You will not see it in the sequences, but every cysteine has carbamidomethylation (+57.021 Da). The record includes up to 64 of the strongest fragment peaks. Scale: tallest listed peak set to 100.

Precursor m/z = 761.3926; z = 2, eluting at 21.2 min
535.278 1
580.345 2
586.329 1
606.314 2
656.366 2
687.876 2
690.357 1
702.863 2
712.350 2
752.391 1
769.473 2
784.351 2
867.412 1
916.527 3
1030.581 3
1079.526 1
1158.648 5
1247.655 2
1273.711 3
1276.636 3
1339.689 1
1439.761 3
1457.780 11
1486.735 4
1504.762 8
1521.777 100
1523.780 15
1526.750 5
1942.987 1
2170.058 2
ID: M[Oxidation]TDKNFLGRPVEV - good
Modifications: oxidation on M1
Calculated monoisotopic mass: 1520.7657 Da
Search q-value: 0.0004
Species: Homo sapiens
Peak labels: 656.37 -> y6; 687.88 -> y12++; 702.86 -> b12++; 752.39 -> prec-H2O++; 916.53 -> y8; 1030.58 -> y9; 1079.53 -> b9; 1158.65 -> y10; 1273.71 -> y11; 1521.78 -> prec

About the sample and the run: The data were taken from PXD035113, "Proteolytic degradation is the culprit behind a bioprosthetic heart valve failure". Species of origin: Homo sapiens. Digestion of the proteins employed trypsin. What were the spectra measured on? maXis.